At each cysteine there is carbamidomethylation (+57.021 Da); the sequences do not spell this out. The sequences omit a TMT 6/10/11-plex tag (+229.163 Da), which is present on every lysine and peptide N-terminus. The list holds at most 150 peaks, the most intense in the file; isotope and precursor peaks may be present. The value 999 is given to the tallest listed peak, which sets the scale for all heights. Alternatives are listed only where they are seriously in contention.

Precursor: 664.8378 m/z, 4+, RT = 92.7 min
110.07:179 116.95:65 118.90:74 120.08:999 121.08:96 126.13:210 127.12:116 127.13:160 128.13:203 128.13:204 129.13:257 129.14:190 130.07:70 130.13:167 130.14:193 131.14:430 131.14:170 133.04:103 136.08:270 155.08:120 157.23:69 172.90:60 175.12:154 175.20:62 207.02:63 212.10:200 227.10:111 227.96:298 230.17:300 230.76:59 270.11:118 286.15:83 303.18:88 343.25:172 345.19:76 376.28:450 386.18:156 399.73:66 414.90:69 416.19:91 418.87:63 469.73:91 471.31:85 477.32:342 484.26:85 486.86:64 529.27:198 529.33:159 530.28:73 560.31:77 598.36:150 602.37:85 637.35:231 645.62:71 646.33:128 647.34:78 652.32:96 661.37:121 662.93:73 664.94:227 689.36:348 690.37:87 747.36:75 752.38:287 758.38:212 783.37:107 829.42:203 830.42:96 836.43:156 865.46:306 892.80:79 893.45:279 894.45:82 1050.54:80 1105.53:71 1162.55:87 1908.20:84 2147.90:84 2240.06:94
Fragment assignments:
* 376.28 = y1
* 477.32 = y2
* 637.35 = y3
* 752.38 = y4
* 865.46 = y5
* 343.25 = b1
* 529.33 = b2
* 689.36 = b3
* 836.43 = b4
* 893.45 = b5
* 1105.53 = b7
* 1162.55 = b8
* 661.37 = a3
* 155.08 = internal-GP
* 212.10 = internal-PN
* 270.11 = internal-GPD
* 416.19 = internal-GPNF
* 120.08 = imm(F)
* 133.04 = imm(C(cam))
* 230.17 = whole tag
* 126.13 = reporter ion
* 127.12 = reporter ion
* 127.13 = reporter ion
* 128.13 = reporter ion
* 128.13 = reporter ion
* 129.13 = reporter ion
* 129.14 = reporter ion
* 130.13 = reporter ion
* 130.14 = reporter ion
* 131.14 = reporter ion
* 131.14 = reporter ion
* 121.08 = imm(F) iso1
* 690.37 = b3 iso1
* 894.45 = b5 iso1
Candidates, best first: {"IWCFGPDGTGPNFILDCTK": "confident"}
Formula: C115[13C]8H184N26[15N]2O33S2
Calculated mass: 2655.3231 Da
Mass error: -0.4 ppm
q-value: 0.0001
Source protein: Eukaryotic translation elongation factor 2 (eEF2, P13060)
Protein's organism: Drosophila melanogaster
Precursor neutral mass: 2655.322 Da
Order taken from the database: P6-D7, T9-I14

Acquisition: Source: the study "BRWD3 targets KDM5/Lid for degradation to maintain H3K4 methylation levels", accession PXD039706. Sample species: Drosophila melanogaster. Conditions of this sample: material: embryos; time: 18-24 h after egg laying; extract: anti-HA immunoprecipitation; mixed conditions: BRWD3-HA IP and Oregon-R control IP, 3 replicates each. Digest: trypsin. Instrument: Orbitrap Fusion (fragmentation by HCD).